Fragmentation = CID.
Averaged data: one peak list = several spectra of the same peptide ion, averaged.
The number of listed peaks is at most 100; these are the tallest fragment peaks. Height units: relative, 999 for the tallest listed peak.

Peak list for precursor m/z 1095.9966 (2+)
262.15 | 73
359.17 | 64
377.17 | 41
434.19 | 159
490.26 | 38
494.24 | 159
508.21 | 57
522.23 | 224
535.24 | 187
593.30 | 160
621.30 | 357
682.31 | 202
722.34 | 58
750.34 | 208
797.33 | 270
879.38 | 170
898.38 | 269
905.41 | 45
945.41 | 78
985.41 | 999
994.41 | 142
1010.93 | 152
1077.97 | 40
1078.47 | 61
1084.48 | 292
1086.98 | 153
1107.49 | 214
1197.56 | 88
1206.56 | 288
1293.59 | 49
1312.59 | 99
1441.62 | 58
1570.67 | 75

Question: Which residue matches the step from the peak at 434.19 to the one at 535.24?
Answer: The observed gap, 101.05, agrees with the residue mass of threonine (T), 101.05.

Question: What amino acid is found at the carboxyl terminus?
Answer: R, arginine.

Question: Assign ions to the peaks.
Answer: {"y2": 262.15, "b4": 359.17, "y3": 377.17, "y4": 434.19, "a5": 494.24, "b5": 522.23, "y5": 535.24, "a6": 593.30, "b6": 621.30, "y6": 682.31, "a7": 722.34, "b7": 750.34, "y7": 797.33, "b8": 879.38, "y8": 898.38, "y17++": 945.41, "y9": 985.41, "b9": 994.41, "y18++": 1010.93, "y10": 1084.48, "precursor-H2O++": 1086.98, "b10": 1107.49, "y11": 1197.56, "b11": 1206.56, "b12": 1293.59, "y12": 1312.59, "y13": 1441.62, "y14": 1570.67}

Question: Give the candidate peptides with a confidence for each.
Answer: GIMGYVEEDLVSTDFTGDSR
Match probability: 0.99
Also possible: nothing close

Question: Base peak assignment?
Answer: m/z 985.41, ion y9, the last 9 residues (STDFTGDSR), charge 1+.

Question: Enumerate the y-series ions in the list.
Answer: y2, y3, y4, y5, y6, y7, y8, y9, y10, y11, y12, y13, y14, y17 and y18.